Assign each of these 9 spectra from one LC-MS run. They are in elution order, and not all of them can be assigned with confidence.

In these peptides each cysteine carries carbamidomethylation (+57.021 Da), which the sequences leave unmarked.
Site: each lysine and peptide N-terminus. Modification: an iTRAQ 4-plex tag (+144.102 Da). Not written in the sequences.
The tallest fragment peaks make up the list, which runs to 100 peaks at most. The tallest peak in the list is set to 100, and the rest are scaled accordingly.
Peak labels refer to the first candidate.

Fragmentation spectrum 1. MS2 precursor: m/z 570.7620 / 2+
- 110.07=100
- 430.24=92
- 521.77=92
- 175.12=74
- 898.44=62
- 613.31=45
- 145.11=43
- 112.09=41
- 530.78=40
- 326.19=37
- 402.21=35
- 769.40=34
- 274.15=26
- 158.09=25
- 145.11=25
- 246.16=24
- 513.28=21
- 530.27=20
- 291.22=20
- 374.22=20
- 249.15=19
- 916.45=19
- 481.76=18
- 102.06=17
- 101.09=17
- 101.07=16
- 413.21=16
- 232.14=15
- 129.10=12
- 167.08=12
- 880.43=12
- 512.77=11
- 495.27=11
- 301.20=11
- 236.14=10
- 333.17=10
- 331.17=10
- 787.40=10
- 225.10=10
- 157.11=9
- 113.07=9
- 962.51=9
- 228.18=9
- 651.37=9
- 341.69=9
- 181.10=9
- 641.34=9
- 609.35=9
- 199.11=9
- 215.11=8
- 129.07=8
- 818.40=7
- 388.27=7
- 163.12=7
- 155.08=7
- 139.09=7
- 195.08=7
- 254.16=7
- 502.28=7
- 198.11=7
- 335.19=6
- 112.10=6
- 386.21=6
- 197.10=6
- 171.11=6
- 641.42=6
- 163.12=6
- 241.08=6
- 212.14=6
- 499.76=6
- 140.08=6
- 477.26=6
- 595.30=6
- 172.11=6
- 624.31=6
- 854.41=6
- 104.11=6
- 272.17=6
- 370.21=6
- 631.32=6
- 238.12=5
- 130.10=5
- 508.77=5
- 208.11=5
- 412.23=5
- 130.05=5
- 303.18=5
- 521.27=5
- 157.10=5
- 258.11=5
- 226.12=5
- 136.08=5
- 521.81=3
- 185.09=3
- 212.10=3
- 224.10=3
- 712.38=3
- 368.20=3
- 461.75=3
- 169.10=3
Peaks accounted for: y1 (175.12); y2 (232.14); y4 (430.24); b1 (274.15); b2 (331.17); b3 (402.21); b4 (530.27); y1-18 (157.11); y1-17 (158.09); y2-17 (215.11); y4-18 (412.23); y4-17 (413.21); y5-98 (513.28); y6-98 (641.34); y7-98 (712.38); y8-98 (769.40); b5-98 (613.31); a1 (246.16); a2 (303.18); a3 (374.22); a4 (502.28); parent-98(2+) (521.77); Q immonium (101.07); E immonium (102.06); R-17 immonium (112.09); intact tag (145.11)
Peptide candidates:
1. EGAQT[Phospho]PTGR - 99%

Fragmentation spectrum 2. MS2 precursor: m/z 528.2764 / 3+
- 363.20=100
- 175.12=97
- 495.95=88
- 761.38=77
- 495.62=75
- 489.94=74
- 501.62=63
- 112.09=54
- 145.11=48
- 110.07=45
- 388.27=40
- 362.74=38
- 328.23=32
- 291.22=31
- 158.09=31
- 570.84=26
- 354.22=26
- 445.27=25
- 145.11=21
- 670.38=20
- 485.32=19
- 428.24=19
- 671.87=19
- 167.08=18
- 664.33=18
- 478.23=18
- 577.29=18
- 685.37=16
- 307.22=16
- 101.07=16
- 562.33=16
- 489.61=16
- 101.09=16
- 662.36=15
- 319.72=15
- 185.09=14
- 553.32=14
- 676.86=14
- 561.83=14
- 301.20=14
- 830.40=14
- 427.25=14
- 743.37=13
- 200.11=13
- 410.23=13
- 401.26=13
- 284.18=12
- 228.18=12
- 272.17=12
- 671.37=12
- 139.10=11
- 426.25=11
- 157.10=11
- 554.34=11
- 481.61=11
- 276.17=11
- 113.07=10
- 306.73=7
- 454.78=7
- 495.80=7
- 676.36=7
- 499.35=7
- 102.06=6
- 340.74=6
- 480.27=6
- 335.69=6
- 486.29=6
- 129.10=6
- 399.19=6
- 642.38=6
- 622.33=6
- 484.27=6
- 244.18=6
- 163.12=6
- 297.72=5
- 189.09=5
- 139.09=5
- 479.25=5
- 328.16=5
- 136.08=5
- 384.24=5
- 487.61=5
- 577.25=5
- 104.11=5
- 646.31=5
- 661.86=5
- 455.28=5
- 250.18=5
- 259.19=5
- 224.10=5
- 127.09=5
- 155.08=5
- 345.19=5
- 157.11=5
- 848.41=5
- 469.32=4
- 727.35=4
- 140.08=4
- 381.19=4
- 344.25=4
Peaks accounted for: y1 (175.12); y2 (276.17); y3 (363.20); y4 (478.23); y5 (577.29); y6 (664.33); y7 (761.38); y7(2+) (381.19); b1 (244.18); b3 (499.35); b3(2+) (250.18); b4(2+) (328.23); y1-18 (157.11); y1-17 (158.09); y3-18 (345.19); y6-18 (646.31); y7-18 (743.37); y8-98 (830.40); b4-17(2+) (319.72); b5-98(2+) (362.74); b7-98(2+) (454.78); b9-98(2+) (561.83); parent-98(3+) (495.62); PSVD internal (399.19); R-17 immonium (112.09); intact tag (145.11); parent-98(3+)+i (495.95)
Peptide candidates:
1. VVRRS[Phospho]PSVDSTR - 99%

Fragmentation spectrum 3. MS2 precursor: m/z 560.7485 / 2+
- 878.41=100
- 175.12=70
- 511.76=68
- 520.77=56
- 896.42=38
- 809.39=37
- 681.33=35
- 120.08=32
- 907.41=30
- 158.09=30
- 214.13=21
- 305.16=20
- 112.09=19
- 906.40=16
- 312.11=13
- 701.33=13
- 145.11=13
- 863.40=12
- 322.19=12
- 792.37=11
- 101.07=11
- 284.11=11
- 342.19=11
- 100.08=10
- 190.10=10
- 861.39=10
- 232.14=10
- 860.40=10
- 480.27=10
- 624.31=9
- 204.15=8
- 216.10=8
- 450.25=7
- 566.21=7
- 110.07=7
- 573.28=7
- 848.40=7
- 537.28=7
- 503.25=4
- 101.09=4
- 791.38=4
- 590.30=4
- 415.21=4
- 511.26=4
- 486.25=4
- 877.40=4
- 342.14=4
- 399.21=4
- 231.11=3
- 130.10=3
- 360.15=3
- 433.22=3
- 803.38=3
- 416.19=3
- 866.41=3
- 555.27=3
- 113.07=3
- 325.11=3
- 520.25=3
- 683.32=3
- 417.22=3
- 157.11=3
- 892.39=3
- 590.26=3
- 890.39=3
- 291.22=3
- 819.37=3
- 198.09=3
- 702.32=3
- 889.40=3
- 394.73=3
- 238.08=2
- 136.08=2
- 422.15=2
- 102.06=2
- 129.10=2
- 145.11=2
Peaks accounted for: y1 (175.12); y2 (322.19); y3 (450.25); y4 (537.28); y5 (624.31); y6 (681.33); y7 (809.39); b1 (312.11); y1-18 (157.11); y1-17 (158.09); y2-17 (305.16); y3-17 (433.22); y4-17 (520.25); y7-18 (791.38); y7-17 (792.37); b2-98 (342.19); b3-98 (399.21); b4-98 (486.25); b4-18 (566.21); b5-98 (573.28); b6-98 (701.33); b7-98 (848.40); a1 (284.11); parent-98(2+) (511.76); SQ-18 internal (198.09); SQ internal (216.10); QGSS internal (360.15); Q immonium (101.07); R-17 immonium (112.09); F immonium (120.08); intact tag (145.11)
Peptide candidates:
1. S[Phospho]QGSSQFR - 99%

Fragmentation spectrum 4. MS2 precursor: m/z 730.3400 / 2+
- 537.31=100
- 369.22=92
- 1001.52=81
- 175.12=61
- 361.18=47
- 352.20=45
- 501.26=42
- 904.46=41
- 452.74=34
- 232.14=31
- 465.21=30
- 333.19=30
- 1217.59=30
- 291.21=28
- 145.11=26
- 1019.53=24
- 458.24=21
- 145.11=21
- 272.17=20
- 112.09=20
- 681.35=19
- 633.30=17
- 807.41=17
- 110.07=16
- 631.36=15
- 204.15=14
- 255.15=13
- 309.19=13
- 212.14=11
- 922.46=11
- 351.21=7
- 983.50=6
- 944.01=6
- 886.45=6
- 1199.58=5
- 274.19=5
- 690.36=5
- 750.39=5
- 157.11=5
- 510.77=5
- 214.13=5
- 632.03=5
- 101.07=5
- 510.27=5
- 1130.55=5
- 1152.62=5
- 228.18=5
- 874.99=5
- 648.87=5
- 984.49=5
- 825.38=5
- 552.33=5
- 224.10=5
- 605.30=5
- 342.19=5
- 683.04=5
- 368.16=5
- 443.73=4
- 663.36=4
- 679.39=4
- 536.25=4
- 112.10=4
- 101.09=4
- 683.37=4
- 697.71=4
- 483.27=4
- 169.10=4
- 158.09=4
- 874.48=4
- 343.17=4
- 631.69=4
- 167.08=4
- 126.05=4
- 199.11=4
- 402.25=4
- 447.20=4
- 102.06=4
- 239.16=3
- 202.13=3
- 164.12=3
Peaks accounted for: y1 (175.12); y2 (272.17); y3 (369.22); y5 (537.31); b1 (232.14); b2 (361.18); b3 (458.24); y1-18 (157.11); y1-17 (158.09); y2-17 (255.15); y3-18 (351.21); y3-17 (352.20); y7-98 (663.36); y8-98 (750.39); y9-98 (807.41); y10-98 (904.46); y10-98(2+) (452.74); y11-98 (1001.52); y11-98(2+) (501.26); y12-98 (1130.55); b2-18 (343.17); b8-98 (825.38); a1 (204.15); a2 (333.19); parent-98(2+) (681.35); PA internal (169.10); E immonium (102.06); R-17 immonium (112.09); intact tag (145.11)
Peptide candidates:
1. SEPPGSGS[Phospho]PAPPR - 95%

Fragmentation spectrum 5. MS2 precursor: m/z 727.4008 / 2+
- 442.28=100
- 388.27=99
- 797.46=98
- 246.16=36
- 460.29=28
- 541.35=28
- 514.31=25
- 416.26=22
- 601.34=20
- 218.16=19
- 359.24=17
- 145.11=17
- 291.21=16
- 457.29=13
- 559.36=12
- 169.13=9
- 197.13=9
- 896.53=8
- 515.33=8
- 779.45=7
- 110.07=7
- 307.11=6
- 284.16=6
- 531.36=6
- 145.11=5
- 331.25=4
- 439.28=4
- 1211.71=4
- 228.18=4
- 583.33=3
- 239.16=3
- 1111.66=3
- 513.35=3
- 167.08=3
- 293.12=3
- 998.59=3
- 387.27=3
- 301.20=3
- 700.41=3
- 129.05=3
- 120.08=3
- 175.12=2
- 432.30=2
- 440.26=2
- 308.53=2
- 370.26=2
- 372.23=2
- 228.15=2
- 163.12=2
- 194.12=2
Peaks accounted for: y1 (291.21); y2 (388.27); b1 (246.16); b2 (359.24); b3 (460.29); b4 (559.36); y2-18 (370.26); y3-98 (457.29); y4-98 (514.31); y5-98 (601.34); y6-98 (700.41); y7-98 (797.46); y8-98 (896.53); b3-18 (442.28); b4-18 (541.35); a1 (218.16); a2 (331.25); a3 (432.30); a4 (531.36); VP-28 internal (169.13); VP internal (197.13); PVS internal (284.16); intact tag (145.11)
Peptide candidates:
1. TITVPVSGS[Phospho]PK - 99%

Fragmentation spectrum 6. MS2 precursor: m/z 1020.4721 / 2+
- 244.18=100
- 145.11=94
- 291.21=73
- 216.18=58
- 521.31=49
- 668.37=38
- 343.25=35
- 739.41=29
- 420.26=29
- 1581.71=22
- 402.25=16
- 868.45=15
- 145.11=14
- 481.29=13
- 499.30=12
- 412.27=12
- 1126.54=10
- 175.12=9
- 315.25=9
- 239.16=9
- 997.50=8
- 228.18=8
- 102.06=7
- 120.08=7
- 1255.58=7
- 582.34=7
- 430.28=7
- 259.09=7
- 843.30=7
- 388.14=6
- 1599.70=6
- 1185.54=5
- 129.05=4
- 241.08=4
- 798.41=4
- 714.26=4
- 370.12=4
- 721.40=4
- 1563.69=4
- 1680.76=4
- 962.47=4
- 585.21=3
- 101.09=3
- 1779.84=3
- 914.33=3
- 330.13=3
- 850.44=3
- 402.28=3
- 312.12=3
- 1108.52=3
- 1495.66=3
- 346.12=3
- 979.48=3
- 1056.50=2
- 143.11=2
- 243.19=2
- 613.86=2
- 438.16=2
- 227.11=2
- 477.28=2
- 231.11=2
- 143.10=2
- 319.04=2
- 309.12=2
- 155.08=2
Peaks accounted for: y1 (291.21); y2 (420.26); y3 (521.31); y4 (668.37); y5 (739.41); y6 (868.45); y7 (997.50); y8 (1126.54); y9 (1255.58); b1 (244.18); b2 (343.25); b3 (430.28); y2-18 (402.25); y5-18 (721.40); y6-18 (850.44); y7-18 (979.48); y8-18 (1108.52); b3-18 (412.27); b4-98 (499.30); a1 (216.18); a2 (315.25); a3 (402.28); EE-18 internal (241.08); EE internal (259.09); EEA-18 internal (312.12); EEA internal (330.13); SEE internal (346.12); EEE-18 internal (370.12); EEE internal (388.14); E immonium (102.06); F immonium (120.08); intact tag (145.11)
Peptide candidates:
1. VVSS[Phospho]TSEEEEAFTEK - 60%
2. VVSSTS[Phospho]EEEEAFTEK - 20%
3. VVSST[Phospho]SEEEEAFTEK - 15%
Positional isomers that this scan does not fully resolve.

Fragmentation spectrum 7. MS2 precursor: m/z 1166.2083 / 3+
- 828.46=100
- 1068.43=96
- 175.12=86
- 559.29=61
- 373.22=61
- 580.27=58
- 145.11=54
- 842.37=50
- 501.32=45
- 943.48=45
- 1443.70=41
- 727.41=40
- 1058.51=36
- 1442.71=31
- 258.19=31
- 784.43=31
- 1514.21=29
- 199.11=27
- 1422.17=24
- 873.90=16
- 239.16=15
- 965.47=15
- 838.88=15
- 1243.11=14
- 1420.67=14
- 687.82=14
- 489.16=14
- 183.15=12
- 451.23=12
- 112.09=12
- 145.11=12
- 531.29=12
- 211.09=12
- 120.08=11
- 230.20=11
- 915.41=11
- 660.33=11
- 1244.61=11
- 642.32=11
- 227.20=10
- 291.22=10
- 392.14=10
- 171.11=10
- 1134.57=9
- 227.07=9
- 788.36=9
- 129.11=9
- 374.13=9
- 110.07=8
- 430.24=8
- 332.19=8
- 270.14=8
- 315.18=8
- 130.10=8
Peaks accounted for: y1 (175.12); y4 (501.32); y6 (727.41); y7 (828.46); y8 (943.48); y9 (1058.51); y11 (1244.61); y13 (1442.71); y21(2+) (1134.57); b1 (258.19); b2 (373.22); b3 (430.24); b4 (559.29); b5 (660.33); y27-98(2+) (1420.67); b5-18 (642.32); b8-98 (915.41); b12-98(2+) (687.82); b16-98(2+) (873.90); a1 (230.20); a4 (531.29); PT-28 internal (171.11); PT internal (199.11); TAP internal (270.14); SRA internal (315.18); R-17 immonium (112.09); R immonium (129.11); intact tag (145.11)
Peptide candidates:
1. LDGETAS[Phospho]DSESRAETAPLPTSVDDTPEVLNR - 70%
2. LDGETASDS[Phospho]ESRAETAPLPTSVDDTPEVLNR - 20%
3. LDGET[Phospho]ASDSESRAETAPLPTSVDDTPEVLNR - 5%
Positional isomers that this scan does not fully resolve.

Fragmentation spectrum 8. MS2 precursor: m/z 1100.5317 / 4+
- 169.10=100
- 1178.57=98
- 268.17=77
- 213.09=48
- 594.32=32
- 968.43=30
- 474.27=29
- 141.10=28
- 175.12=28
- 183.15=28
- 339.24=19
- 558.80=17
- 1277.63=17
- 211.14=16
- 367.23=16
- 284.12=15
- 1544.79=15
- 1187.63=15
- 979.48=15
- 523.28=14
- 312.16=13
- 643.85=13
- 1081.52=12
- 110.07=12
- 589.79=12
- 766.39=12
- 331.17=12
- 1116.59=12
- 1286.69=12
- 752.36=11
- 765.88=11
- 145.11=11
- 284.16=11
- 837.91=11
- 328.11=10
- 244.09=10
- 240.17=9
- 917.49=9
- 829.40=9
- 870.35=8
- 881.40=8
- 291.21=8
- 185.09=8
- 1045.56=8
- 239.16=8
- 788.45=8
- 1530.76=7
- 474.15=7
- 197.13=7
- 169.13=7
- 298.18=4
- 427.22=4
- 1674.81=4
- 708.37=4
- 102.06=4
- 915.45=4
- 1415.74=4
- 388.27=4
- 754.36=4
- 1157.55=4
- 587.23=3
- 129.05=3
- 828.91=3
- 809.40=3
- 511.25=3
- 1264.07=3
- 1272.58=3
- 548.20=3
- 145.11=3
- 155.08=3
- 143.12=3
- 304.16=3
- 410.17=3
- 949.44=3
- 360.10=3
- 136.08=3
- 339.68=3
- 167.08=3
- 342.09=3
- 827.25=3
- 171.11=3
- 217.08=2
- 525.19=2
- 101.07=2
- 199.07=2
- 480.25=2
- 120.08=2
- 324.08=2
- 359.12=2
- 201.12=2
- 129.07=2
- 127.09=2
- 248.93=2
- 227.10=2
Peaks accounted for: y1 (175.12); y2 (304.16); y4 (474.27); y6 (752.36); y7 (881.40); y8 (968.43); y9 (1081.52); y10 (1178.57); y10(2+) (589.79); y11 (1277.63); y14 (1544.79); b2 (331.17); b5 (788.45); b6 (917.49); b7 (1045.56); b7(2+) (523.28); b8 (1116.59); b8(2+) (558.80); b9 (1187.63); b9(2+) (594.32); b10 (1286.69); b10(2+) (643.85); b11 (1415.74); b11(2+) (708.37); b12 (1530.76); b12(2+) (765.88); b13(2+) (809.40); b14 (1674.81); b14(2+) (837.91); b17(2+) (979.48); b20(2+) (1157.55); b22(2+) (1272.58); b14-18(2+) (828.91); b14-17(2+) (829.40); b22-17(2+) (1264.07); GP-28 internal (127.09); PA-28 internal (141.10); AV-28 internal (143.12); GP internal (155.08); PA internal (169.10); VP-28 internal (169.13); AV internal (171.11); PL-28 internal (183.15); DP-28 internal (185.09); VP internal (197.13); SE-18 internal (199.07); LS internal (201.12); PL internal (211.14); DP internal (213.09); SE internal (217.08); NE internal (244.09); VPA internal (268.17); PGE internal (284.12); PLS internal (298.18); PDV internal (312.16); DDP internal (328.11); EDD-18 internal (342.09); NED internal (359.12); EDD internal (360.10); VPAV internal (367.23); PLSE internal (427.22); NEDD internal (474.15); PDVPA internal (480.25); PGEIN internal (511.25); Q immonium (101.07); E immonium (102.06); Y immonium (136.08); intact tag (145.11); b12(2+)+i (766.39)
Peptide candidates:
1. ADGKQEQAAVEDSGPGEINEDDPDVPAVVPLSEYDAVER - 99%

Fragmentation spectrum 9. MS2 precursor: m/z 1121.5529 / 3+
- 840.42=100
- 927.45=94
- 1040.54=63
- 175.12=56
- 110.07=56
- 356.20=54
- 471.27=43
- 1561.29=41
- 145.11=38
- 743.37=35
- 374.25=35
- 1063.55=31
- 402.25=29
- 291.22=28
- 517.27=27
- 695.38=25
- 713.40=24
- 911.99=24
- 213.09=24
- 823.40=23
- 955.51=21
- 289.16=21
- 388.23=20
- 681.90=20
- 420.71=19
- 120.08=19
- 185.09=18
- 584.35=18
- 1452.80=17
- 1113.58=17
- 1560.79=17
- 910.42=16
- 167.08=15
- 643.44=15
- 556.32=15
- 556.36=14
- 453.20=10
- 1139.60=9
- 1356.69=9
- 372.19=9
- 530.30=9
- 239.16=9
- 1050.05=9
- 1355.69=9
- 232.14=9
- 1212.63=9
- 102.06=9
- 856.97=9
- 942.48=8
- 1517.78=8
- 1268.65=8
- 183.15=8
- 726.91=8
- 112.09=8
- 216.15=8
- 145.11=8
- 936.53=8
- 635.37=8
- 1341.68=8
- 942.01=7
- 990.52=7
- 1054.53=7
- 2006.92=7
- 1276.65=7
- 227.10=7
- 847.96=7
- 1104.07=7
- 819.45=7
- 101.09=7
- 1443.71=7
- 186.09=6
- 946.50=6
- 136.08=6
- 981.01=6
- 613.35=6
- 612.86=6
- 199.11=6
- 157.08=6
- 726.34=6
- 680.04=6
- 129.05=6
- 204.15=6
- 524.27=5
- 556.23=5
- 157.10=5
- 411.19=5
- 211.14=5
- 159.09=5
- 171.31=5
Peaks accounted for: y1 (175.12); y3 (388.23); y4 (517.27); y6 (743.37); y6(2+) (372.19); y7 (840.42); y7(2+) (420.71); y8 (927.45); y9 (1040.54); y10 (1139.60); y11 (1268.65); y12 (1355.69); y23(2+) (1276.65); b1 (232.14); b2 (289.16); b3 (402.25); y6-17 (726.34); y7-17 (823.40); y8-17 (910.42); b4-98 (471.27); b5-98 (584.35); b6-98 (713.40); b9-98(2+) (556.32); b10-98(2+) (612.86); b12-98(2+) (726.91); b14-98(2+) (819.45); b15-98(2+) (847.96); b16-98(2+) (911.99); b19-98(2+) (1063.55); a1 (204.15); a3 (374.25); SP-28 internal (157.10); SP-18 internal (167.08); SP internal (185.09); GQ internal (186.09); PE-28 internal (199.11); PE internal (227.10); SPPE internal (411.19); PPEE internal (453.20); E immonium (102.06); R-17 immonium (112.09); intact tag (145.11); b10-98(2+)+i (613.35); y12+i (1356.69)
Peptide candidates:
1. SGLS[Phospho]LEELRIVEGQGQSSEVISPPEEVNR - 99%

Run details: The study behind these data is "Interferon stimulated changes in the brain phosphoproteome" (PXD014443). The sample derives from Mus musculus. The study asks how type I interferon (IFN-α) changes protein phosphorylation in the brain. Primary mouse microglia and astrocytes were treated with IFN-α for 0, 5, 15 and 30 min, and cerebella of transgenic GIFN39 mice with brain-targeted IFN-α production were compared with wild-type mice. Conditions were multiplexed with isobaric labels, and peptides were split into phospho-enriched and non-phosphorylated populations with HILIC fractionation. Sample conditions: material: primary astrocytes; extract: singly phosphorylated peptides; fraction: 2. enzyme=trypsin. Instrument | Q Exactive.